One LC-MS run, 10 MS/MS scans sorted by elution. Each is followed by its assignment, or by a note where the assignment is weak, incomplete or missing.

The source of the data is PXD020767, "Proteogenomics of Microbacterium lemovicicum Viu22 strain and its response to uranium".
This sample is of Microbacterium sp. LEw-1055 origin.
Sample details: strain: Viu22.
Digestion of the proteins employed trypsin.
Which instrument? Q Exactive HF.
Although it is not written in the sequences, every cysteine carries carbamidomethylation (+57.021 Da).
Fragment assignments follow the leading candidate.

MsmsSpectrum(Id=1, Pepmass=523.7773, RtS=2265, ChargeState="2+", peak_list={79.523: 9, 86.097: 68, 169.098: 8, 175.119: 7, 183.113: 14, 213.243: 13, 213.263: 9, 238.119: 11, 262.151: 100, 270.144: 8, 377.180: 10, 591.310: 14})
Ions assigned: 175.12 y1, 262.15 y2, 377.18 y3, 86.10 L/I immonium
Top candidate: IVDATGIDSR (confidence 60%)

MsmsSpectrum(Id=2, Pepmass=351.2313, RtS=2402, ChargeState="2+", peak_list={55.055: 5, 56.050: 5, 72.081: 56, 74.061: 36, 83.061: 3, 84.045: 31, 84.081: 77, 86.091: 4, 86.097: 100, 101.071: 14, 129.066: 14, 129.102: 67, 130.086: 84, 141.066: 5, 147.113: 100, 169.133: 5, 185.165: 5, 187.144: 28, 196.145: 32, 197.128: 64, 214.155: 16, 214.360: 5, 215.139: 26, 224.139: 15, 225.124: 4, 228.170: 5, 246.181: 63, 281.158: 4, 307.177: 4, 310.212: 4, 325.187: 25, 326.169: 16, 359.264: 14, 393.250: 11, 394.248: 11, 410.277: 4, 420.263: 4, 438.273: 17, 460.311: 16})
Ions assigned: nothing assigned
Top candidate: no confident match

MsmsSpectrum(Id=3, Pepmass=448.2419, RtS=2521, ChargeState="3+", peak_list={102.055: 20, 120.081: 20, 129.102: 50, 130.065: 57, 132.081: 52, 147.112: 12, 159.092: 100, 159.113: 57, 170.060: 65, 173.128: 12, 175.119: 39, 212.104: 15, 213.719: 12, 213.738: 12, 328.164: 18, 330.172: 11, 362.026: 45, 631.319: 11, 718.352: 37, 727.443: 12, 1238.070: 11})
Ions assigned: nothing assigned
Top candidate: no peptide assigned

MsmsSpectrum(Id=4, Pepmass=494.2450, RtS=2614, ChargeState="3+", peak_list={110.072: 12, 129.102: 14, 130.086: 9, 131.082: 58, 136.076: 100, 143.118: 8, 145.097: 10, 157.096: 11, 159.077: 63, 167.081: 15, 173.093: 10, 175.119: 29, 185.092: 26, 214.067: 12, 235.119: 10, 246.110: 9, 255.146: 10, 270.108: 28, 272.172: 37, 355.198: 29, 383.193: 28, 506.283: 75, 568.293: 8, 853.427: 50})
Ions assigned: nothing assigned
Top candidate: no confident match

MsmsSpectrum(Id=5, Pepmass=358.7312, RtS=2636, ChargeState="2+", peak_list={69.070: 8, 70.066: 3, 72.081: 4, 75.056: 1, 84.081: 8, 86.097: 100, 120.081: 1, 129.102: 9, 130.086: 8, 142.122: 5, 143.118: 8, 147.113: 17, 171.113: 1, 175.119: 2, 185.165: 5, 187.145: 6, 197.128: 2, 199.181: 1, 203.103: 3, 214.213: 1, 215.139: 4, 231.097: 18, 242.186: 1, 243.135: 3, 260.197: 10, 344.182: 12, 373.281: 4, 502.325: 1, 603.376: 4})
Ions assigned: nothing assigned
Top candidate: not identified

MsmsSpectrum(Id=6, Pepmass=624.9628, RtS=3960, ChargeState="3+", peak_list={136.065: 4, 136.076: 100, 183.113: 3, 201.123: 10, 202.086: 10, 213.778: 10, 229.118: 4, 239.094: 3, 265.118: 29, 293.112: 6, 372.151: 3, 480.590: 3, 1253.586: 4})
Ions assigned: 1253.59 y11, 293.11 b2, 372.15 y4-H2O, 265.12 a2, 201.12 int(EV-CO), 229.12 int(EV), 136.08 Y immonium
Top candidate: YEEVVDLVRDQHQDGA (confidence 60%)

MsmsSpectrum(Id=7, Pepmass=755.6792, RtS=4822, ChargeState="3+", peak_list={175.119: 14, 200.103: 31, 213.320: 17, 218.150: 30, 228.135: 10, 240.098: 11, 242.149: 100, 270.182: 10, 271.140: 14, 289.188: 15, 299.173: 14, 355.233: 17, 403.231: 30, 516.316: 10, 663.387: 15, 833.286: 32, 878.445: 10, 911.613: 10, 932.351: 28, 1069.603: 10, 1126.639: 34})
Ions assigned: nothing assigned
Top candidate: unassigned

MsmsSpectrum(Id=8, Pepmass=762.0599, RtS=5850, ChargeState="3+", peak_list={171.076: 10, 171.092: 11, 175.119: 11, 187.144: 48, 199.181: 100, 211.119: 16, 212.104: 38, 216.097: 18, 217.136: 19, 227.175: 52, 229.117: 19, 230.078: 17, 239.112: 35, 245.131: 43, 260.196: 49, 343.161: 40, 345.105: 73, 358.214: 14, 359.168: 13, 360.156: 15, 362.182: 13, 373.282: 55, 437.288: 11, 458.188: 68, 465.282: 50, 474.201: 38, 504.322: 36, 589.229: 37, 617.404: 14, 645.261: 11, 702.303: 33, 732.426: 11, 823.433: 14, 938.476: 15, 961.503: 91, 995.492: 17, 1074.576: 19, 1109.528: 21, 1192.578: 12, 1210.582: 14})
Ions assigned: nothing assigned
Top candidate: none found

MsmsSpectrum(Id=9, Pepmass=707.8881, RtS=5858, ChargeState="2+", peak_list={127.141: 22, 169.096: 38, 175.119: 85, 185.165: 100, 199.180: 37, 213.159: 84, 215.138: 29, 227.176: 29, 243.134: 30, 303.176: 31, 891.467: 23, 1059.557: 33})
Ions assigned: 175.12 y1, 891.47 y8, 1059.56 y10, 243.13 b2, 215.14 a2
Top candidate: ELLPAVSSWVGTR (confidence 85%)
Mass error: +0.0 ppm

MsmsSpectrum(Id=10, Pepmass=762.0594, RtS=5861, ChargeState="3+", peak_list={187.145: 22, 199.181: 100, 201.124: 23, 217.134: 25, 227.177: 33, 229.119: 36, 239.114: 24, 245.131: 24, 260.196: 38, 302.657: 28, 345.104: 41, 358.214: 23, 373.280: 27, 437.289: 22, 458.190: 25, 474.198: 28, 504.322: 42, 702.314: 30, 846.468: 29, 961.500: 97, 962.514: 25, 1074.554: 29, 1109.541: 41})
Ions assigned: nothing assigned
Top candidate: unidentified